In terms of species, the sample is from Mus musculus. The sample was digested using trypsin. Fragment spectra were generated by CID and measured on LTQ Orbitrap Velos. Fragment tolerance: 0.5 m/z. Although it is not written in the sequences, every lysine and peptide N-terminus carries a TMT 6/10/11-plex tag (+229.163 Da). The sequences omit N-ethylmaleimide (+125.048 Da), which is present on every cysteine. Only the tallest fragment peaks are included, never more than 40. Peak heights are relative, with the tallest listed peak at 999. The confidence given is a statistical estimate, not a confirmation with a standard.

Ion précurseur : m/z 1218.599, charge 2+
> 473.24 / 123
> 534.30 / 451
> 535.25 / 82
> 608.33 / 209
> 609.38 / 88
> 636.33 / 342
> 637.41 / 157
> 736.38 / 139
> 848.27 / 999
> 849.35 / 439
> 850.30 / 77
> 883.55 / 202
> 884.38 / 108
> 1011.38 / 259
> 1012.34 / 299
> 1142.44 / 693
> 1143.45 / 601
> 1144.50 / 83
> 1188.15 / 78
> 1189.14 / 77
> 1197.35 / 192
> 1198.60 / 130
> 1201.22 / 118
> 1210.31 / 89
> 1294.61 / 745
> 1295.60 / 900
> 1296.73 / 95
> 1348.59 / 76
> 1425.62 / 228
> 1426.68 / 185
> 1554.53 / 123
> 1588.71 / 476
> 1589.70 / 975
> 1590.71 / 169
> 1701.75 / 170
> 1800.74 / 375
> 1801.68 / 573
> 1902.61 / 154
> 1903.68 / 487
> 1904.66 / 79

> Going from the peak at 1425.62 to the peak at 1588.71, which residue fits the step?
For a gap of 163.09, the match is tyrosine (Y), with residue mass 163.06.

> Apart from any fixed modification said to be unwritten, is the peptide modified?
Nope.

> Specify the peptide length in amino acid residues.
Peptide length = 17 residues.

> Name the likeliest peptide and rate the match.
ENYPDYMPSNIFSDSAK
Estimated confidence: confident
Runners-up: nothing close

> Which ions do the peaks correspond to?
534.30	y3
736.38	y5
883.55	y6
1294.61	y10
1425.62	y11
1588.71	y12
1800.74	y14
473.24	b2
636.33	b3
848.27	b5
1011.38	b6
1142.44	b7
608.33	a3
535.25	y3 13C
637.41	b3 13C
849.35	b5 13C
884.38	y6 13C
1143.45	b7 13C
1426.68	y11 13C

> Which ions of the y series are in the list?
y3, y5, y6, y10, y11, y12 and y14.

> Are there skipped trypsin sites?
No missed cleavages.